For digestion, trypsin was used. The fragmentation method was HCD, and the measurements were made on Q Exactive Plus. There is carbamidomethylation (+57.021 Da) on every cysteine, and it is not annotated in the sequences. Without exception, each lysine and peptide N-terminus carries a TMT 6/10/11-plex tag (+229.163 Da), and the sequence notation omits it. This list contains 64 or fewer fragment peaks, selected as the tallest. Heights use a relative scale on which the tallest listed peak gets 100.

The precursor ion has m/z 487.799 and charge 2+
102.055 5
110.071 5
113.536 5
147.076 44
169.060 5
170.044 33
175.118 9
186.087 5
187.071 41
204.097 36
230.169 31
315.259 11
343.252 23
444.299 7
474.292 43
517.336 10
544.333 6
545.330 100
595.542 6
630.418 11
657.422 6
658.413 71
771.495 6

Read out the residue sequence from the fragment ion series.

The precursor at m/z 487.799 with charge 2+ has a neutral mass of 973.583 Da.

The b ions, taken from the N-terminus, build up from a proton (1.007):
b1 343.252: +342.245 = L/I with the terminal +229.16
b2 474.292: +131.040 = M
b3 545.330: +71.038 = A
b4 658.413: +113.083 = L/I
b5 771.495: +113.082 = L/I
Step from the final b ion to the whole peptide (MH+ - H2O): 185.09 = possibly A + N, or G + Q (order not shown)

These singly charged ions give only part of the sequence: LMALL(185.09 Da). L is written for L/I.

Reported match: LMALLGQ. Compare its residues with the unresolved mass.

185.09: GQ, 185.080 by calculation
Its calculated mass is 973.583 Da, and the precursor gives 973.583.

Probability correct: 99%
Fragment assignments: 147.076 y1, 204.097 y2, 343.252 b1, 474.292 b2, 545.330 b3, 658.413 b4, 771.495 b5, 186.087 y2-H2O, 187.071 y2-NH3, 315.259 a1, 517.336 a3, 630.418 a4, 230.169 whole tag